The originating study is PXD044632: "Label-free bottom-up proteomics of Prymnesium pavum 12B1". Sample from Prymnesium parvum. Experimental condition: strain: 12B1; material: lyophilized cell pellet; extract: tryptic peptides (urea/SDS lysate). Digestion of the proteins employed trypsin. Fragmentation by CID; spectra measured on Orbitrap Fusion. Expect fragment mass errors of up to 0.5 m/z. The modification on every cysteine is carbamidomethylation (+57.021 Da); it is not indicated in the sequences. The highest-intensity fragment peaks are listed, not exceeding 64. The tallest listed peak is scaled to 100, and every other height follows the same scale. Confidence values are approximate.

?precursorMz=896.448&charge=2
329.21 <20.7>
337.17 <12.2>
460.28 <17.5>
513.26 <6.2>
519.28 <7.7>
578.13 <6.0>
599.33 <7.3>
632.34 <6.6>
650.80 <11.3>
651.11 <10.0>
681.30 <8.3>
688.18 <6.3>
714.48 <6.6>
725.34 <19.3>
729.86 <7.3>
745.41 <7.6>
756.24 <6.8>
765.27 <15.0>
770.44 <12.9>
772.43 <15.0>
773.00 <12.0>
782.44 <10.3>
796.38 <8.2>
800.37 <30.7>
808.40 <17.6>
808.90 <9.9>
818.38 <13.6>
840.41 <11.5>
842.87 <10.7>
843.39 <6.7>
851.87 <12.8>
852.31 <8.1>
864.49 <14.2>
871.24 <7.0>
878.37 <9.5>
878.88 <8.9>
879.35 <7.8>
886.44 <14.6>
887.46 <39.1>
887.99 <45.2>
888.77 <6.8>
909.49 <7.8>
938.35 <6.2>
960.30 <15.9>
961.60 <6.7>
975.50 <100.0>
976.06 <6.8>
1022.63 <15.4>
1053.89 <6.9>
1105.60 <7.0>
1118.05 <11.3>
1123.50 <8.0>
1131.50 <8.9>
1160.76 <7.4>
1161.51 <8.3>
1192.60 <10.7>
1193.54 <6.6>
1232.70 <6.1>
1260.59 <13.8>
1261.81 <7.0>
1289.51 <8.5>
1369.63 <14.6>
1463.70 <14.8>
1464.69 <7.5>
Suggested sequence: GRDPSPDALLTHNGLASA
ID confidence: almost certain, 99%
Chemical formula: C75H122N24O27; Monoisotopic mass: 1790.8911 Da; Bonds covered: 10 of 17; From protein: oligopeptidase A (AB1Y20_021400, A0AB34JI59); Location: 717-734; Taxon: Prymnesium parvum; Neutral mass: 1790.881 Da; Order not shown by the fragments: G1-D3, P4-S5, P6-D7, N13-L15, S17-A18
Interpreted peaks: 887.46 is p-H2O 2+, 329.21 is b3, 725.34 is b7, 808.40 is b16 2+, 1022.63 is b10, 1463.70 is y15, 1260.59 is b12, 770.44 is y8, 773.00 is b15 2+, 796.38 is b8, 1123.50 is b11, 909.49 is b9, 1464.69 is y15 13C, 1105.60 is b11-H2O, 513.26 is b5, 1232.70 is a12